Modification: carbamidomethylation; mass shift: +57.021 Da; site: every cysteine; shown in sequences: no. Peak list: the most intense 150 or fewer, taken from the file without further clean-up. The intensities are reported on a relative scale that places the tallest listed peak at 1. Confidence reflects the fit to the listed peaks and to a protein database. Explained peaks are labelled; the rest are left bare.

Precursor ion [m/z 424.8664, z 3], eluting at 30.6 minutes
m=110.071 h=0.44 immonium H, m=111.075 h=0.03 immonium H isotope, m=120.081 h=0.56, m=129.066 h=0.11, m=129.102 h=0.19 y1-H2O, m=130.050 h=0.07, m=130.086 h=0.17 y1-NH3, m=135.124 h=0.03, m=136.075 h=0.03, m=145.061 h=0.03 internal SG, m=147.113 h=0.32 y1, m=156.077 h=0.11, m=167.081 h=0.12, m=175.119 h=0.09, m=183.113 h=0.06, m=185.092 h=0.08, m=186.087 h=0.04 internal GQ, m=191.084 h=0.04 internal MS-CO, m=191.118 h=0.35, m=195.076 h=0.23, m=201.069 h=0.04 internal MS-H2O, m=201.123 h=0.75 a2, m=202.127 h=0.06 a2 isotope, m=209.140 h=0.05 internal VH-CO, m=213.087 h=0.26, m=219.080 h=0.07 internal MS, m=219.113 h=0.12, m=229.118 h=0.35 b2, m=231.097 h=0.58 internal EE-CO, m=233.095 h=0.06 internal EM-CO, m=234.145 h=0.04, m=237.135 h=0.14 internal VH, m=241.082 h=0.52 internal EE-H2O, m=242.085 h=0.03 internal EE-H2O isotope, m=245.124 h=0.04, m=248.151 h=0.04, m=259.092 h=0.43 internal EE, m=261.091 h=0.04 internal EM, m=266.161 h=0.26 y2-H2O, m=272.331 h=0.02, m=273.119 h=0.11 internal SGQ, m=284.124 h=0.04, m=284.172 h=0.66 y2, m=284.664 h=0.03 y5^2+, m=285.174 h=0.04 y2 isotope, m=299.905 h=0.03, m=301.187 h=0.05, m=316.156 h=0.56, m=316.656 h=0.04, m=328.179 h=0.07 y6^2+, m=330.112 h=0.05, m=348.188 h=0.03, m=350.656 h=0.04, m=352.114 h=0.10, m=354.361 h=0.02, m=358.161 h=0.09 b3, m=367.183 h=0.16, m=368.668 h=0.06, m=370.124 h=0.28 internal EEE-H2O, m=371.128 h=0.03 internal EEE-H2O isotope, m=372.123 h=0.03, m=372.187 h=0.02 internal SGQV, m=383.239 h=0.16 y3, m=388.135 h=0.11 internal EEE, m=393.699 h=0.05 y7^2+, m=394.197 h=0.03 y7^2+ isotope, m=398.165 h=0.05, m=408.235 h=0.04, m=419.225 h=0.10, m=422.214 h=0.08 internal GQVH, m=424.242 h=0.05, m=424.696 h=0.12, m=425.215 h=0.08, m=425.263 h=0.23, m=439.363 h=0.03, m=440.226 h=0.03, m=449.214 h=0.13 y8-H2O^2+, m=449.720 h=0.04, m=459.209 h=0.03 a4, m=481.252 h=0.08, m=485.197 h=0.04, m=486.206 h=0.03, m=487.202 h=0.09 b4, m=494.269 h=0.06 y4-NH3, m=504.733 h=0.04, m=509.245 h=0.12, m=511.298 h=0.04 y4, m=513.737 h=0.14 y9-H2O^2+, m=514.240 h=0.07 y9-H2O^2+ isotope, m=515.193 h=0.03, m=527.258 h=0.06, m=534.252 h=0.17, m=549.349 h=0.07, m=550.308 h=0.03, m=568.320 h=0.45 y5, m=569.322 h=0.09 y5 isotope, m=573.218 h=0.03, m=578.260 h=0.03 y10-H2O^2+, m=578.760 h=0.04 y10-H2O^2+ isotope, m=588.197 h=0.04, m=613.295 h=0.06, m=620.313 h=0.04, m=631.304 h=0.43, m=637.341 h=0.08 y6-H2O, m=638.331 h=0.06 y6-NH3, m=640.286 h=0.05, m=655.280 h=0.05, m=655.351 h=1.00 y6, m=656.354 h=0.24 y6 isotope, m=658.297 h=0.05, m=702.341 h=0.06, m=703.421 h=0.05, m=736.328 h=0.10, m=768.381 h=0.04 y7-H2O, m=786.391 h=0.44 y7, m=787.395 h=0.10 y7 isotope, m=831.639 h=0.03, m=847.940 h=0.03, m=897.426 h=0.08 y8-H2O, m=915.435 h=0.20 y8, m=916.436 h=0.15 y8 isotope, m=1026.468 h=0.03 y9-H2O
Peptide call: VEEEMSGQVHK
ID confidence: near certain
Could also be: none close
Modifications: none | Elemental formula: C52H85N15O20S | Monoisotopic mass: 1271.5816 Da | Bonds covered: 9 of 10

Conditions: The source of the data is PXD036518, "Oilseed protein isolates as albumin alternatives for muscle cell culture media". The sample: organism: Brassica napus; material: rapeseed protein isolate; extract: alkaline extraction, acid precipitation, soluble at pH 7.2, ultrafiltration 3 kDa. Proteins were cut into peptides with trypsin. Fragmentation was carried out by HCD, with Orbitrap Exploris 480 as the instrument.